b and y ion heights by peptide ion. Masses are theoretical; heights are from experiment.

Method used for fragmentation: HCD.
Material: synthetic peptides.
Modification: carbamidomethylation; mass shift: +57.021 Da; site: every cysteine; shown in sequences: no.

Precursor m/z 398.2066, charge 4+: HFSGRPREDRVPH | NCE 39
156.077	100% (y(1))
253.130	52% (y(2))
254.653	5% (y(4)^2+)
285.135	35% (b(2))
293.148	7% (b(5)^2+)
312.167	9% (y(5)^2+)
323.167	3% (b(8)^3+)
352.198	3% (y(3))
361.509	20% (b(9)^3+)
406.887	3% (y(10)^3+)
413.543	3% (b(10)^3+)
419.725	2% (b(7)^2+)
429.188	2% (b(4))
435.897	6% (y(11)^3+)
478.916	2% (b(12)^3+)
484.246	3% (b(8)^2+)
484.920	18% (y(12)^3+)
503.265	9% (y(8)^2+)
508.299	10% (y(4))
541.760	10% (b(9)^2+)
609.826	2% (y(10)^2+)
619.810	1% (b(10)^2+)
623.326	8% (y(5))
653.342	3% (y(11)^2+)
752.369	3% (y(6))

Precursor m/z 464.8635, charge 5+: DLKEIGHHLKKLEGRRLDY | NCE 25
182.081	62% (y(1))
229.118	26% (b(2))
357.213	15% (b(3))
383.884	32% (y(9)^3+)
390.212	53% (y(6)^2+)
391.224	29% (b(10)^3+)
397.214	21% (b(7)^2+)
426.582	6% (y(10)^3+)
433.923	29% (b(11)^3+)
454.733	15% (y(7)^2+)
465.743	21% (b(8)^2+)
471.617	6% (b(12)^3+)
486.256	50% (b(4))
509.963	79% (y(12)^3+)
511.275	68% (y(8)^2+)
514.631	35% (b(13)^3+)
522.285	12% (b(9)^2+)
555.650	53% (y(13)^3+)
574.657	100% (y(14)^3+)
575.322	85% (y(9)^2+)
586.333	26% (b(10)^2+)
599.340	6% (b(5))
612.352	15% (y(15)^3+)
639.370	15% (y(10)^2+)
655.366	29% (y(16)^3+)
656.361	15% (b(6))
695.912	12% (y(11)^2+)
764.441	9% (y(12)^2+)
793.420	9% (b(7))

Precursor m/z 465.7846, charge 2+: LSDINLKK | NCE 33
147.113	35% (y(1))
201.123	23% (b(2))
275.208	23% (y(2))
316.150	13% (b(3))
365.727	6% (y(6)^2+)
388.292	10% (y(3))
409.243	13% (y(7)^2+)
502.335	19% (y(4))
543.277	10% (b(5))
615.419	27% (y(5))
656.361	2% (b(6))
730.446	45% (y(6))
817.478	100% (y(7))

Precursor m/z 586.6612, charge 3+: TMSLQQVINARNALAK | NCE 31
147.113	14% (y(1))
218.150	13% (y(2))
233.095	18% (b(2))
320.127	9% (b(3))
331.234	2% (y(3))
429.251	2% (y(8)^2+)
485.793	4% (y(9)^2+)
535.327	7% (y(10)^2+)
599.357	22% (y(11)^2+)
663.386	35% (y(12)^2+)
672.415	2% (y(6))
719.928	19% (y(13)^2+)
743.452	2% (y(7))
763.444	100% (y(14)^2+)
828.964	5% (y(15)^2+)
857.495	11% (y(8))
970.579	17% (y(9))
1069.648	11% (y(10))
1197.706	5% (y(11))

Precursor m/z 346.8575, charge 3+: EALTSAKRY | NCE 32
182.081	2% (y(1))
201.087	1% (b(2))
233.642	2% (y(3)^2+)
269.161	12% (y(4)^2+)
312.677	59% (y(5)^2+)
338.182	7% (y(2))
363.201	100% (y(6)^2+)
419.743	25% (y(7)^2+)
455.261	5% (y(8)^2+)
466.277	24% (y(3))
537.314	40% (y(4))
624.346	54% (y(5))
725.394	30% (y(6))

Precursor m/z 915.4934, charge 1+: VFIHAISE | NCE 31
235.092	3% (y(2))
247.144	15% (b(2))
360.228	4% (b(3))
419.214	1% (y(4))
497.287	42% (b(4))
556.273	32% (y(5))
568.324	100% (b(5))
669.357	6% (y(6))
681.408	33% (b(6))
768.440	7% (b(7))
816.425	2% (y(7))